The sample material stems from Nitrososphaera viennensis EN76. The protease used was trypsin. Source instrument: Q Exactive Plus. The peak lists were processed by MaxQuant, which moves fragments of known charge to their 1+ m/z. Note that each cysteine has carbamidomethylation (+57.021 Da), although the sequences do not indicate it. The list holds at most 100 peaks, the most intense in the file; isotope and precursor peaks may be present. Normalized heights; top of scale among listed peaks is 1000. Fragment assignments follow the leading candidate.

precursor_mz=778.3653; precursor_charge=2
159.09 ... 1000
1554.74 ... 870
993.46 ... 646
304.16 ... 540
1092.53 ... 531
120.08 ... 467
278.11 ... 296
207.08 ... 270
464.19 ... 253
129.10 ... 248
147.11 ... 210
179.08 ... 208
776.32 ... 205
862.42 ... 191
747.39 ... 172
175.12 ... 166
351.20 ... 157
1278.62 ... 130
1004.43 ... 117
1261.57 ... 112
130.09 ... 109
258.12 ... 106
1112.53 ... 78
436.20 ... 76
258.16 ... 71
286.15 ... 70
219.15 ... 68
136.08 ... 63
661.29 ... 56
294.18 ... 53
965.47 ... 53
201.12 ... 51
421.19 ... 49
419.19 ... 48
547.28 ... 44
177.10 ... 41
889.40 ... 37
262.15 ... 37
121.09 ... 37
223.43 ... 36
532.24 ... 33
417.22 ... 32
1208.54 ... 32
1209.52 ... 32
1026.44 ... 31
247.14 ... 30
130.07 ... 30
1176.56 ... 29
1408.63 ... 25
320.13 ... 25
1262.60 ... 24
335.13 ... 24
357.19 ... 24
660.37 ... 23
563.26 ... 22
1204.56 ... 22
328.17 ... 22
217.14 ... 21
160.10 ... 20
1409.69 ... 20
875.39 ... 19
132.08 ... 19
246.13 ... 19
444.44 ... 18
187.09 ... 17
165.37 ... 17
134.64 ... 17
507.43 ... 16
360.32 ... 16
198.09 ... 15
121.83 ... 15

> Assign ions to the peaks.
Imm-W 159.09, y8 993.46, y2 304.16, y9 1092.53, b2 278.11, b1 207.08, b3 464.19, a1 179.08, y7 862.42, y6 747.39, y1 175.12, y10 1278.62, y10-NH3 1261.57, int(AW) 258.12, a3 436.20, y2-H2O 286.15, Imm-Y 136.08, int(SI) 201.12, y3 419.19, y4 547.28, int(AWV) 357.19, y5 660.37, b4 563.26, Imm-W+i 160.10

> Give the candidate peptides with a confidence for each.
(carb)-YAWVMDSIKDER 90%

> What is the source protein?
Elongation factor 1-alpha (ef1a, A0A060HQ54), residues 58 to 69.